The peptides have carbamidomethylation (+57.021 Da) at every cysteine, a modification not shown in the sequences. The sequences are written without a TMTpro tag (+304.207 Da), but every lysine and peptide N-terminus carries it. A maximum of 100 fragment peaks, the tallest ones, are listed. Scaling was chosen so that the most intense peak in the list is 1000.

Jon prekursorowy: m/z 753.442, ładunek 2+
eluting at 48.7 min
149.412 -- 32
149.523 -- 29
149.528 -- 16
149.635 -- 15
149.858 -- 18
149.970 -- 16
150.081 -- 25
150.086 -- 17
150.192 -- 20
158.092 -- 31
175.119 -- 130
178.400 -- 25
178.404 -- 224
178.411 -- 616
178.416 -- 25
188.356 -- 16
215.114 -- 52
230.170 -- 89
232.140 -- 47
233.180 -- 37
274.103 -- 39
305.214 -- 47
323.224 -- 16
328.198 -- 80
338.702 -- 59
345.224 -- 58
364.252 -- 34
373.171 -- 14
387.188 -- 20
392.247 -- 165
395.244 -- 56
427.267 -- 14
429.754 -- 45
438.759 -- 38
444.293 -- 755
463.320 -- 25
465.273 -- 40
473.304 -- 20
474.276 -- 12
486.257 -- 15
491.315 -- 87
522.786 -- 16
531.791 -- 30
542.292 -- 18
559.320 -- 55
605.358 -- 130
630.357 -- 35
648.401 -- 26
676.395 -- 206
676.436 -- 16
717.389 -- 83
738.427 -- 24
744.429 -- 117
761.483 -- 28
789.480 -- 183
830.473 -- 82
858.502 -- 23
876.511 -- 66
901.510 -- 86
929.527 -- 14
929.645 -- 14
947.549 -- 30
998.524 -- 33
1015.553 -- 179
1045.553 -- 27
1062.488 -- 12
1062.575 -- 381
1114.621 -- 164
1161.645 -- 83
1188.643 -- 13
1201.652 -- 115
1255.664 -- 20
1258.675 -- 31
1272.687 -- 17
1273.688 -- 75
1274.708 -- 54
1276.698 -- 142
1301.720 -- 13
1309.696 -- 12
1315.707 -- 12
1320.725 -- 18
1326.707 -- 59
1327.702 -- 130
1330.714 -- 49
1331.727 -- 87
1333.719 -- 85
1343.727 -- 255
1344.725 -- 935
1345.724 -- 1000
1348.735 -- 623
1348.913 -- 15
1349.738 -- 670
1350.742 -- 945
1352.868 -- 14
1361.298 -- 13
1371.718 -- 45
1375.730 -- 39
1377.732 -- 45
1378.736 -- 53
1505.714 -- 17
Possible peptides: {"SVNALSADVLGR": "90%"}
Calculated mass: 1504.8534 Da
Bonds covered: 11 of 11
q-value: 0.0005
Protein match: T-complex protein 1 subunit eta (CCT7, Q99832)
Protein's organism: Homo sapiens
Neutral mass: 1504.869 Da
Residues the ladder does not order: none
What each peak is: 444.293 (y4) | 1062.575 (b8) | 676.395 (b4) | 789.480 (b5) | 1015.553 (y10) | 392.247 (b1) | 1114.621 (y11) | 175.119 (y1) | 605.358 (b3) | 744.429 (prec-H2O++) | 491.315 (b2) | 901.510 (y9) | 1161.645 (b9) | 717.389 (y7) | 830.473 (y8) | 328.198 (y3-NH3) | 876.511 (b6) | 345.224 (y3) | 559.320 (y5) | 215.114 (y2-NH3) | 305.214 (cleaved tag) | 232.140 (y2) | 274.103 (internal SAD) | 630.357 (y6) | 364.252 (a1) | 998.524 (y10-NH3) | 158.092 (y1-NH3) | 947.549 (b7) | 761.483 (a5) | 1045.553 (b8-NH3) | 648.401 (a4) | 463.320 (a2) | 858.502 (b6-H2O) | 473.304 (b2-H2O) | 387.188 (internal LSAD) | 542.292 (y5-NH3) | 373.171 (internal SADV) | 427.267 (y4-NH3)

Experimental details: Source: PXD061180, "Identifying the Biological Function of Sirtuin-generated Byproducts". Species of origin: Homo sapiens. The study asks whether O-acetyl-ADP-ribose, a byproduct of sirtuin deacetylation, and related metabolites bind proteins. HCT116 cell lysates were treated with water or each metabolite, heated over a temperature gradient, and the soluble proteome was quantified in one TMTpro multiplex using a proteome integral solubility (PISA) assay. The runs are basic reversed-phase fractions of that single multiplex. Enzyme: trypsin. Note that the data were acquired on Orbitrap Fusion Lumos with HCD fragmentation.